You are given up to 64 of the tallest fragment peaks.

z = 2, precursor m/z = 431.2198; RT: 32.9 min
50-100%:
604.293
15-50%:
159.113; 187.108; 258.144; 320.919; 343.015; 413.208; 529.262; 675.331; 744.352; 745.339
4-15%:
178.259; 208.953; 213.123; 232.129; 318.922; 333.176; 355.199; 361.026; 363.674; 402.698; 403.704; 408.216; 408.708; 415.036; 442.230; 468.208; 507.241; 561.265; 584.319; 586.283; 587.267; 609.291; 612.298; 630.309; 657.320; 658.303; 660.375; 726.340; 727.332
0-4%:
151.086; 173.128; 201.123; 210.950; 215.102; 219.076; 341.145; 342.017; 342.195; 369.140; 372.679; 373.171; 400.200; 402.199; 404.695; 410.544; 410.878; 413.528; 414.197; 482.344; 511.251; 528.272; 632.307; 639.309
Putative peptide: SVAPSSTNV
ID confidence: 99%
Calculated mass: 860.4240 Da
Precursor error: +1.3 ppm
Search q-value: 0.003
Species: Homo sapiens
Precursor neutral mass: 860.425 Da
Residues the ladder does not order: S1-V2
Ion assignments: {"232.129": "y2+", "333.176": "y3+", "507.241": "y5+", "604.293": "y6+", "675.331": "y7+", "187.108": "b2+", "258.144": "b3+", "355.199": "b4+", "442.230": "b5+", "529.262": "b6+", "630.309": "b7+", "744.352": "b8+", "215.102": "y2-NH3+", "402.199": "y4-H2O+", "586.283": "y6-H2O+", "587.267": "y6-NH3+", "657.320": "y7-H2O+", "658.303": "y7-NH3+", "511.251": "b6-H2O+", "612.298": "b7-H2O+", "726.340": "b8-H2O+", "727.332": "b8-NH3+", "159.113": "a2+", "373.171": "internal PSST"}

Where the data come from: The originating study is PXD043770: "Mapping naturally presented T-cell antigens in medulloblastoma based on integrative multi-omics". Material from Homo sapiens was analysed. Recorded for this sample: material: brain tumor tissue; clinical group: medulloblastoma; extract: HLA class I immunoprecipitation (W6/32). Take into account that no protease digestion was applied to these peptides. Acquisition: CID on Orbitrap Fusion Lumos.